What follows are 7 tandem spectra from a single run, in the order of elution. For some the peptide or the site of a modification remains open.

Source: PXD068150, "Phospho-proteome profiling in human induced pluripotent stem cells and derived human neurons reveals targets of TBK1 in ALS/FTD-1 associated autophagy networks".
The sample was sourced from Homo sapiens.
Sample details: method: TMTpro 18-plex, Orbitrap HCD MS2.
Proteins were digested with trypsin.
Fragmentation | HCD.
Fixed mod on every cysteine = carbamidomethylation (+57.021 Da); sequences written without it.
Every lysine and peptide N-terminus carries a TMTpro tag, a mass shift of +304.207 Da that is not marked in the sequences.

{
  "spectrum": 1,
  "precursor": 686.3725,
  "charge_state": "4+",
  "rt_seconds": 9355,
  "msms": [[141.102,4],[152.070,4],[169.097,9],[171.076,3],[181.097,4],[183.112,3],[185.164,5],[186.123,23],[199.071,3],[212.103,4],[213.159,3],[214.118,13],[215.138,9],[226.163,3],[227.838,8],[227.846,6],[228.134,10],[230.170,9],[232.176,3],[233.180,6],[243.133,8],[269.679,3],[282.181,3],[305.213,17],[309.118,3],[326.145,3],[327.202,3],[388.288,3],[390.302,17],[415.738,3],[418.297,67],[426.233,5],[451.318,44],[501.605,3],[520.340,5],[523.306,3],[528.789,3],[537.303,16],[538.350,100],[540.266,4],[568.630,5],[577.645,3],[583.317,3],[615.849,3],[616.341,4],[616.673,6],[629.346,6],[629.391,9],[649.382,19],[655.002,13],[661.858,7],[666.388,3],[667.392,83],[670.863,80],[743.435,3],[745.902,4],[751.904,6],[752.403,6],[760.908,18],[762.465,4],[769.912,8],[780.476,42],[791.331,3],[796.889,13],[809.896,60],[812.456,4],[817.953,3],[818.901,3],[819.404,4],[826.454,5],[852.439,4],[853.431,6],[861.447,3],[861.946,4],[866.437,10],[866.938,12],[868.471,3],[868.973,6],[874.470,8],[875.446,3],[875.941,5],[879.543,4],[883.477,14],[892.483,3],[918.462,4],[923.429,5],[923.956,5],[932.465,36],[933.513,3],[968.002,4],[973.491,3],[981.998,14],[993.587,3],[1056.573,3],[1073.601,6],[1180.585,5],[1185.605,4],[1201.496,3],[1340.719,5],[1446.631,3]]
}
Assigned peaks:
451.318,y1+ +K
226.163,y1++
538.350,y2+ +S
269.679,y2++
667.392,y3+ +E
780.476,y4+ +L
879.543,y5+ +V
993.587,y6+ +N
418.297,b1+ +L
629.391,b3+ +PN
743.435,b4+ +N
1073.601,b7+ +SSR
537.303,b7++
629.346,b9++ +PS
818.901,b12++ +T[+79.9663]PT
875.446,b13++ +I
932.465,b14++ +N
981.998,b15++ +V
520.340,y2-H2O+
649.382,y3-H2O+
762.465,y4-H2O+
812.456,b5-H2O+
1056.573,b7-NH3+
528.789,b7-NH3++
1340.719,b10-H3PO4+
670.863,b10-H3PO4++
769.912,b12-H3PO4++
809.896,b12-H2O++
826.454,b13-H3PO4++
866.437,b13-H2O++
866.938,b13-NH3++
883.477,b14-H3PO4++
923.956,b14-NH3++
973.491,b15-NH3++
390.302,a1+
185.164,int. VL-CO
186.123,int. NV-CO
212.103,int. PN
213.159,int. VL
214.118,int. NV
215.138,int. TI
228.134,int. IN
243.133,int. LE
326.145,int. PNN
327.202,int. INV
426.233,int. PTIN
305.213,whole tag
819.404,b12++ M+1
875.941,b13++ M+1
Likeliest peptide: LPNNSSRPST[+79.9663]PTINVLESK - 95% or LPNNSSRPS[+79.9663]TPTINVLESK - 5%
The doubt is over which residue is modified.
PTMs: phosphorylation on T10
Molecular formula: C103[13C]14H199N28[15N]4O40P
Theoretical neutral mass: 2741.4610 Da
Taxon: Homo sapiens
Neutral mass: 2741.461 Da

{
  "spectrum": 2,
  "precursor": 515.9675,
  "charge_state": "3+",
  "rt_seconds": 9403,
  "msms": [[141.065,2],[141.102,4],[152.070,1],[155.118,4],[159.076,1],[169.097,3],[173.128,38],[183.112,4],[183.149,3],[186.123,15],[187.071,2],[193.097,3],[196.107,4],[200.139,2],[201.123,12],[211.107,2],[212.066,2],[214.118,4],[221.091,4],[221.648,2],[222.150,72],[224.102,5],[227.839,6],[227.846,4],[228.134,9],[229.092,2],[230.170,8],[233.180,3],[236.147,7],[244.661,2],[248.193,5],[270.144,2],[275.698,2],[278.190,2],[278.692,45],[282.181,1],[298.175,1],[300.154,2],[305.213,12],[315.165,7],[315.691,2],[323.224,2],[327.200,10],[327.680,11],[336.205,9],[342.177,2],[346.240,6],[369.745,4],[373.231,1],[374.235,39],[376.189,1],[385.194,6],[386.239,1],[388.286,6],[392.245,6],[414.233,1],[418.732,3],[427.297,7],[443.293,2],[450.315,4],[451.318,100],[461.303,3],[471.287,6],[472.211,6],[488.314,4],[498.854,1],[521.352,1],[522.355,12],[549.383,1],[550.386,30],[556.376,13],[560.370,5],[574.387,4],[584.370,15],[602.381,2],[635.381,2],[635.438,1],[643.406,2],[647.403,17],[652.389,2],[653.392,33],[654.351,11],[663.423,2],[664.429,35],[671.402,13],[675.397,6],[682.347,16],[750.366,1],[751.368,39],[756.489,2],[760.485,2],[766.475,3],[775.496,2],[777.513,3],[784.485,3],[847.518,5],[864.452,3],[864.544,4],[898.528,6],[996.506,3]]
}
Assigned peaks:
451.318,y1+ +K
550.386,y2+ +V
275.698,y2++
664.429,y3+ +N
777.513,y4+ +I
864.544,y5+ +S
472.211,b1+ +S[+79.9663]
682.347,b3+ +PI
996.506,b6+ +SIN
647.403,y3-NH3+
760.485,y4-NH3+
847.518,y5-NH3+
471.287,b2-H3PO4+
584.370,b3-H3PO4+
671.402,b4-H3PO4+
751.368,b4-H2O+
784.485,b5-H3PO4+
864.452,b5-H2O+
898.528,b6-H3PO4+
654.351,a3+
298.175,int. PIS
315.165,int. SIN
327.200,int. INV
414.233,int. SINV
305.213,whole tag
Likeliest peptide: S[+79.9663]PISINVK - 99%
PTMs: phosphorylation on S1
Molecular formula: C54[13C]14H119N12[15N]4O21P
Theoretical neutral mass: 1544.8824 Da
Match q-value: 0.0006
Taxon: Homo sapiens
Neutral mass: 1544.881 Da

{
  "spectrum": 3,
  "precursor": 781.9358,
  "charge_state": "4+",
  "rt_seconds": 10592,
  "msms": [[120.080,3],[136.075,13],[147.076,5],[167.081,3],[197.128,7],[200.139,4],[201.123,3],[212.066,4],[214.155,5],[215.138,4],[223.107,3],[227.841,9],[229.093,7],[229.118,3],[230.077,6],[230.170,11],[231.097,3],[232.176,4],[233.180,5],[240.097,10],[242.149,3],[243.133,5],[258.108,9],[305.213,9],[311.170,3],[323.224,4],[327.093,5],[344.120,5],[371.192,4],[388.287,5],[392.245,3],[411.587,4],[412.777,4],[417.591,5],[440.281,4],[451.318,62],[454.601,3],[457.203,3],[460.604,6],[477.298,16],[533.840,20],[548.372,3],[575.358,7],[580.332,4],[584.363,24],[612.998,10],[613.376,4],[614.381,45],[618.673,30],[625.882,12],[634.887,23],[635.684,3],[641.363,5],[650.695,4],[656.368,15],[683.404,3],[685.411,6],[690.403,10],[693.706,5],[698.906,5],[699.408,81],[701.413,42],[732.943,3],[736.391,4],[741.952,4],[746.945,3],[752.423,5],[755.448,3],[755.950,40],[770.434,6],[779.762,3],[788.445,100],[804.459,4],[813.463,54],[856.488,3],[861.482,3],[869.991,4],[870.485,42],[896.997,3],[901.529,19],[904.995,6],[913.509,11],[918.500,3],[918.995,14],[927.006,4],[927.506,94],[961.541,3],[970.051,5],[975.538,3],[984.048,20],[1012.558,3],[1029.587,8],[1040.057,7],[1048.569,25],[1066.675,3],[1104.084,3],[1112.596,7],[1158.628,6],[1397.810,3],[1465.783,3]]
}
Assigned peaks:
451.318,y1+ +K
614.381,y2+ +Y
701.413,y3+ +S
788.445,y4+ +S
901.529,y5+ +I
1029.587,y6+ +Q
1158.628,y7+ +E
392.245,b1+ +S
412.777,b2++ +K
477.298,b3++ +E
1066.675,b4+ +L
533.840,b4++
584.363,b5++ +T
634.887,b6++ +T
1397.810,b7+ +E
699.408,b7++
755.950,b8++ +I
813.463,b9++ +D
870.485,b10++ +N
927.506,b11++ +N
984.048,b12++ +I
1048.569,b13++ +E
1112.596,b14++ +Q
683.404,y3-H2O+
770.434,y4-H2O+
1012.558,y6-NH3+
575.358,b5-H2O++
625.882,b6-H2O++
690.403,b7-H2O++
746.945,b8-H2O++
804.459,b9-H2O++
861.482,b10-H2O++
918.500,b11-H2O++
918.995,b11-NH3++
975.538,b12-NH3++
1040.057,b13-NH3++
1104.084,b14-NH3++
197.128,int. LT-H2O
201.123,int. IS
214.155,int. QI-CO
215.138,int. LT
229.093,int. NN
229.118,int. ID
230.077,int. DN
231.097,int. TE
240.097,int. EQ-H2O
242.149,int. QI
243.133,int. EL
258.108,int. EQ
344.120,int. DNN
371.192,int. IEQ
457.203,int. IDNN
136.075,imm Y
305.213,whole tag
Likeliest peptide: SKELTTEIDNNIEQISSYK - 99%
PTMs: only the fixed ones
Molecular formula: C118[13C]21H229N27[15N]6O46
Theoretical neutral mass: 3123.7121 Da
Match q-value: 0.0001
Taxon: Homo sapiens
Neutral mass: 3123.714 Da

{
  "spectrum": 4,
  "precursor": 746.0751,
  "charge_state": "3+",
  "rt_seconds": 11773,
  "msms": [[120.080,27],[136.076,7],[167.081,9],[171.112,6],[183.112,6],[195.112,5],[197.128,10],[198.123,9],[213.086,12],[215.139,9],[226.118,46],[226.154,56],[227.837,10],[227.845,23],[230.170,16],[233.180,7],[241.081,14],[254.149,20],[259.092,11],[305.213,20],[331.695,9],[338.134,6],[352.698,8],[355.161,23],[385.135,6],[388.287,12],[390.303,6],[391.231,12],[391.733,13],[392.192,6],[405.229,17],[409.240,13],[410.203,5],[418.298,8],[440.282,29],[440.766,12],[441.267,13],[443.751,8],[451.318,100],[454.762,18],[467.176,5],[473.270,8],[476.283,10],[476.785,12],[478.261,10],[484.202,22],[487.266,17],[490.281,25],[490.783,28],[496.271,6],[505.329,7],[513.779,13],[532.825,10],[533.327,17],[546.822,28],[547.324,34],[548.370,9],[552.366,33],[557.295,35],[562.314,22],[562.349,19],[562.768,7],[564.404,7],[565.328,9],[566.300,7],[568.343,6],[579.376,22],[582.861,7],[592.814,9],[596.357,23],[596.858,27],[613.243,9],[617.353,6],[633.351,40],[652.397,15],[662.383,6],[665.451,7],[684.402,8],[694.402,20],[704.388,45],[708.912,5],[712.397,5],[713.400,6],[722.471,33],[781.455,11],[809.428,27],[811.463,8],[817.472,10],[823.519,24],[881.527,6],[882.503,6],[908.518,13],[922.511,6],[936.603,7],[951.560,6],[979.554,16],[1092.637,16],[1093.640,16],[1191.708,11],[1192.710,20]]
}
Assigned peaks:
451.318,y1+ +K
552.366,y2+ +T
665.451,y3+ +L
722.471,y4+ +G
823.519,y5+ +T
936.603,y6+ +L
562.314,b3+ +DAA
633.351,b4+ +A
704.388,b5+ +A
817.472,b6+ +L
473.270,b2-H2O+
305.213,whole tag
Likeliest peptide: DAAAALS[+79.9663]SASALTGLTK - 80% or DAAAALSS[+79.9663]ASALTGLTK - 10%
The doubt is over which residue is modified.
Taxon: Homo sapiens
Neutral mass: 2235.203 Da

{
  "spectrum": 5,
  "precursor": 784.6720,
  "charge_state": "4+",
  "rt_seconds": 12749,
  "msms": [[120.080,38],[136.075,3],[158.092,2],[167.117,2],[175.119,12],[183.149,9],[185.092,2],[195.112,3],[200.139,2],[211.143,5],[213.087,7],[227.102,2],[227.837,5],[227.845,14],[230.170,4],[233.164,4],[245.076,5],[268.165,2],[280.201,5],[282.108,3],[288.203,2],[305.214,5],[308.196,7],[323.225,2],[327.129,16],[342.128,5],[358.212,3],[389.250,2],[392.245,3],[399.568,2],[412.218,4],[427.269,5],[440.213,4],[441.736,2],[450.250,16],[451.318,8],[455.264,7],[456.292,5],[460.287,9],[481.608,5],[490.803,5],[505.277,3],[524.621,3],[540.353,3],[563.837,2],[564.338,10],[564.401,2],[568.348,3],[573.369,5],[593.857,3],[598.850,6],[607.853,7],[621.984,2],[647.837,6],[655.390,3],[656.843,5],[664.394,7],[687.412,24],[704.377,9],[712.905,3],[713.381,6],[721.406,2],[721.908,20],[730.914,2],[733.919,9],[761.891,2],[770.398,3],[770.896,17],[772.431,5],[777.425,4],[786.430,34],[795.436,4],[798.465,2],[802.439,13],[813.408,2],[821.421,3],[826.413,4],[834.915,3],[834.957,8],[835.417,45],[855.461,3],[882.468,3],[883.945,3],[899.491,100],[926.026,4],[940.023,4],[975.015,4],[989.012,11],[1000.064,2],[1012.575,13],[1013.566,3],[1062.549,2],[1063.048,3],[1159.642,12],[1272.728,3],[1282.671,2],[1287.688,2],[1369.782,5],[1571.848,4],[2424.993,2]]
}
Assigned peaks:
175.119,y1+ +R
288.203,y2+ +I
389.250,y3+ +T
460.287,y4+ +A
573.369,y5+ +I
687.412,y6+ +N
802.439,y7+ +D
899.491,y8+ +P
450.250,y8++
1012.575,y9+ +I
1159.642,y10+ +F
1272.728,y11+ +L
1369.782,y12+ +P
733.919,y13++ +P
392.245,b1+ +S
456.292,b3++ +SK
656.843,b6++ +S[+79.9663]FS
713.381,b7++ +L
770.896,b8++ +D
835.417,b9++ +E
883.945,b10++ +P
989.012,b12++ +PL
1062.549,b13++ +F
158.092,y1-NH3+
882.468,y8-NH3+
441.736,y8-NH3++
490.803,b4-H3PO4++
564.338,b5-H3PO4++
607.853,b6-H3PO4++
647.837,b6-H2O++
664.394,b7-H3PO4++
704.377,b7-H2O++
721.908,b8-H3PO4++
761.891,b8-H2O++
1571.848,b9-H3PO4+
786.430,b9-H3PO4++
826.413,b9-H2O++
834.957,b10-H3PO4++
940.023,b12-H3PO4++
1013.566,b13-H3PO4++
167.117,int. PP-CO
183.149,int. PL-CO
185.092,int. PD-CO
195.112,int. PP
211.143,int. PL
213.087,int. PD
227.102,int. EP
245.076,int. DE
308.196,int. PPL
327.129,int. PDN
342.128,int. DEP
358.212,int. PLF
440.213,int. IPDN
455.264,int. PPLF
568.348,int. PPLFI
120.080,imm F
305.214,whole tag
1063.048,b13++ M+1
Likeliest peptide: SSKS[+79.9663]FSLDEPPLFIPDNIATIR - 85% or SS[+79.9663]KSFSLDEPPLFIPDNIATIR - 10%
The doubt is over which residue is modified.
PTMs: phosphorylation on S4
Molecular formula: C127[13C]14H226N29[15N]4O44P
Theoretical neutral mass: 3134.6550 Da
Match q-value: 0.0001
Taxon: Homo sapiens
Neutral mass: 3134.659 Da

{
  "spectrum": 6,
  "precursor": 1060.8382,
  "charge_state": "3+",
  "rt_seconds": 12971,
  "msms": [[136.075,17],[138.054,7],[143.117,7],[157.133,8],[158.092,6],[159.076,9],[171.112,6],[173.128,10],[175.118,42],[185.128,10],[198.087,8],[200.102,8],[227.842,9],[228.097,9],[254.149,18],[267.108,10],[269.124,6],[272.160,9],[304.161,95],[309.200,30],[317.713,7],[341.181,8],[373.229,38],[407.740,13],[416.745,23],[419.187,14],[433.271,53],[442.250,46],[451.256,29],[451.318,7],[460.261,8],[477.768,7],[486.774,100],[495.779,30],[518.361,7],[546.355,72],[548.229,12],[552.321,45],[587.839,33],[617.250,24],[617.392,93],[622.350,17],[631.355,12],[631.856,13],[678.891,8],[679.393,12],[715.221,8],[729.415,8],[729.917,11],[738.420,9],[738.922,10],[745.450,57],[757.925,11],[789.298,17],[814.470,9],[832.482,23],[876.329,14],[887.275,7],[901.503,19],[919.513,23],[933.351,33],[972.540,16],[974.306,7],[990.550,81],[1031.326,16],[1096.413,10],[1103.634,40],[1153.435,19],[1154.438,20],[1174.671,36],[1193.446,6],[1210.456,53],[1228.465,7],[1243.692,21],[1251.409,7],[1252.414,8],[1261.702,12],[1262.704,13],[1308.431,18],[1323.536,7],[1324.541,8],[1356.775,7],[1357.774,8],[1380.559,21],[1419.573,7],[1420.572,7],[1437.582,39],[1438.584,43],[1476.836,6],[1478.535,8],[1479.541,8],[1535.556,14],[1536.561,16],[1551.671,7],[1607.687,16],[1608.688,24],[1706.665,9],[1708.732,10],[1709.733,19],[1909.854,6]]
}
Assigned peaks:
175.118,y1+ +R
304.161,y2+ +E
419.187,y3+ +D
548.229,y4+ +E
715.221,y5+ +S[+79.9663]
887.275,y7+ +GD
974.306,y8+ +S
1031.326,y9+ +G
1251.409,y11+ +GY
1308.431,y12+ +G
1478.535,y14+ +GL
1535.556,y15+ +G
433.271,b1+ +Q
546.355,b2+ +L
617.392,b3+ +A
745.450,b4+ +Q
832.482,b5+ +S
919.513,b6+ +S
990.550,b7+ +A
1103.634,b8+ +L
1174.671,b9+ +A
1261.702,b10+ +S
158.092,y1-NH3+
617.250,y5-H3PO4+
789.298,y7-H3PO4+
876.329,y8-H3PO4+
933.351,y9-H3PO4+
1096.413,y10-H3PO4+
1153.435,y11-H3PO4+
1210.456,y12-H3PO4+
1323.536,y13-H3PO4+
1380.559,y14-H3PO4+
1437.582,y15-H3PO4+
1607.687,y17-H3PO4+
1708.732,y18-H3PO4+
814.470,b5-H2O+
901.503,b6-H2O+
972.540,b7-H2O+
1243.692,b10-H2O+
1356.775,b11-H2O+
518.361,a2+
143.117,int. GL-CO
157.133,int. LA-CO
159.076,int. SA
171.112,int. GL
185.128,int. LA
200.102,int. AQ
254.149,int. SAL-H2O
272.160,int. SAL
136.075,imm Y
1154.438,y11-H3PO4+ M+1
1252.414,y11+ M+1
1262.704,b10+ M+1
1324.541,y13-H3PO4+ M+1
1357.774,b11-H2O+ M+1
1438.584,y15-H3PO4+ M+1
1479.541,y14+ M+1
1536.561,y15+ M+1
1608.688,y17-H3PO4+ M+1
1709.733,y18-H3PO4+ M+1
Likeliest peptide: QLAQSSALASLTGLGGLGGYGSGDS[+79.9663]EDER - 99%
PTMs: phosphorylation on S25
Molecular formula: C123[13C]7H212N35[15N]2O53P
Theoretical neutral mass: 3179.4944 Da
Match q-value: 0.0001
Taxon: Homo sapiens
Neutral mass: 3179.493 Da

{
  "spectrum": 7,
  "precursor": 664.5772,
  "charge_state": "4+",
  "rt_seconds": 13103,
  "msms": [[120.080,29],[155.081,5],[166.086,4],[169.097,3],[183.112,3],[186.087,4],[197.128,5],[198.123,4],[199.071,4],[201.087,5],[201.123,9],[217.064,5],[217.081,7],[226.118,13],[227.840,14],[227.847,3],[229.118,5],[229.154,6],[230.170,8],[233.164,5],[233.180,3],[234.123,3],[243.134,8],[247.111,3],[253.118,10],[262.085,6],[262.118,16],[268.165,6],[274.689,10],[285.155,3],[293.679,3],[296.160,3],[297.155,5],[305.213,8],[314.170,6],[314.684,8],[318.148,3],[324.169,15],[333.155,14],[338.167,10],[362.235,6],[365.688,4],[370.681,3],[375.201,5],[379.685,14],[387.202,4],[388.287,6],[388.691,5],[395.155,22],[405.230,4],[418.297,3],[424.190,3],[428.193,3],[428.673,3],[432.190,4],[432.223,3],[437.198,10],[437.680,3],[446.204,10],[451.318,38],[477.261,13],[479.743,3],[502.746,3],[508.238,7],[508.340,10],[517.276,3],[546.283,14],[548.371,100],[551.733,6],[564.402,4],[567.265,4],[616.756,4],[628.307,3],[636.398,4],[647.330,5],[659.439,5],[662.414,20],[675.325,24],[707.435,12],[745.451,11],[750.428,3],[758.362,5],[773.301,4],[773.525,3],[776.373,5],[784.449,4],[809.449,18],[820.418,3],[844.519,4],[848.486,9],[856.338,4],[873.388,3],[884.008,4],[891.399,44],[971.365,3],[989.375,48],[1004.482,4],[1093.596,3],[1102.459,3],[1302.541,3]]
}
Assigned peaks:
451.318,y1+ +K
548.371,y2+ +P
274.689,y2++
662.414,y3+ +N
809.449,y4+ +M[+15.9949]
405.230,y4++
1093.596,y7+ +NAV
362.235,b1+ +G
477.261,b2+ +D
773.301,b4+ +S[+79.9663]E
989.375,b6+ +TD
1102.459,b7+ +L
1302.541,b9+ +EA
745.451,y4-CH4SO+
844.519,y5-CH4SO+
546.283,b3-H3PO4+
675.325,b4-H3PO4+
776.373,b5-H3PO4+
856.338,b5-H2O+
891.399,b6-H3PO4+
971.365,b6-H2O+
1004.482,b7-H3PO4+
186.087,int. NA
199.071,int. TD-H2O
201.087,int. EA
201.123,int. DL-CO
217.081,int. TD
229.118,int. DL
234.123,int. FN-CO
243.134,int. LE
247.111,int. VM[+15.9949]
262.085,int. M[+15.9949]N
262.118,int. FN
285.155,int. NAV
296.160,int. LEA-H2O
314.170,int. LEA
318.148,int. AVM[+15.9949]
333.155,int. FNA
375.201,int. LFN
432.190,int. NAVM[+15.9949]
432.223,int. FNAV
120.080,imm F
305.213,whole tag
Likeliest peptide: GDS[+79.9663]ETDLEALFNAVM[+15.9949]NPK - 99%
PTMs: phosphorylation on S3 and oxidation on M15
Molecular formula: C99[13C]14H182N23[15N]4O41PS
Theoretical neutral mass: 2654.2796 Da
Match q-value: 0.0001
Taxon: Homo sapiens
Neutral mass: 2654.280 Da